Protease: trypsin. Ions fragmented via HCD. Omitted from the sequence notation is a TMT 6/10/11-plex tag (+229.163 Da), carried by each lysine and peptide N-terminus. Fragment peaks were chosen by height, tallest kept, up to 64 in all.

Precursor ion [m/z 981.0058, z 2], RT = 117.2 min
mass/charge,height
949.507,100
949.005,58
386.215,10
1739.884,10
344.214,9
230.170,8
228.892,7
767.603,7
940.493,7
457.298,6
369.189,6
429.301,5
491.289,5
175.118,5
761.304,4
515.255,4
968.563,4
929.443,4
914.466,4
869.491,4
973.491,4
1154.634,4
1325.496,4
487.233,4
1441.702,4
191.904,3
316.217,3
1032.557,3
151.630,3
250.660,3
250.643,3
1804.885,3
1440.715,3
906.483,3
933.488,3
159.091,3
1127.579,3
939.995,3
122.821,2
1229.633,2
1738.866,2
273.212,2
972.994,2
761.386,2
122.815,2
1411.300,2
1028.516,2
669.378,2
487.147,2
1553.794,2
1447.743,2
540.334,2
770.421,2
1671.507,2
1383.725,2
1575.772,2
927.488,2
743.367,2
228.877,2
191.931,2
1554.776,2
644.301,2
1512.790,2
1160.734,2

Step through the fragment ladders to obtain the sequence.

The precursor at m/z 981.0058, charge 2+, has a neutral mass of 1959.997 Da.

y-ion series, C-terminus onward, starting at 19.018 (water plus a proton):
y1 175.118: +156.100 = R
y3 386.215: +211.097 = a gap, perhaps N + P
y4 515.255: +129.040 = E
y5 644.301: +129.046 = E
y6 743.367: +99.066 = V
y7 929.443: +186.076 = W
y8 1028.516: +99.073 = V
y9 1127.579: +99.063 = V
MH+ - last y ion: 833.43 = an unassigned stretch

From a start of one proton (1.007), the b ions read from the N-terminal end:
b1 344.214: +343.207 = N with the terminal +229.16
b2 457.298: +113.084 = L/I
b? 933.488: +476.190 = an unassigned stretch
b? 1032.557: +99.069 = V
b? 1575.772: +543.215 = an unassigned stretch
Last b ion to MH+ minus water: 367.22 = an unassigned stretch

Joining the ladders at b 457.298 and y 1127.579: 377.13 = an unassigned stretch

What the steps support is NL[377.13 Da]VVWVEE[211.097 Da]R; they leave the rest open. Each L may be isoleucine.

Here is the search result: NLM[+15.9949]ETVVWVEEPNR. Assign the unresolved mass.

M[+15.9949]ET accounts for the 377.13 gap (calc. 377.126).
PN accounts for the 211.097 gap (calc. 211.096).
Its calculated mass is 1959.993 Da, and the precursor gives 1959.997.

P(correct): 0.99
Peak labels: y1 175.12, y3 386.22, y4 515.26, y5 644.30, y6 743.37, y7 929.44, y8 1028.52, y9 1127.58, b1 344.21, b2 457.30, b6 933.49, b7 1032.56, b11 1575.77, y3-NH3 369.19, y12-CH4SO 1440.72, y13-CH4SO 1553.79, b3-CH4SO 540.33, b4-CH4SO 669.38, b5-CH4SO 770.42, b6-CH4SO 869.49, b7-CH4SO 968.56, b8-CH4SO 1154.63, a1 316.22, a2 429.30, precursor-CH4SO²⁺ 949.01, imm. W 159.09, cleaved tag 230.17, precursor-CH4SO²⁺+i 949.51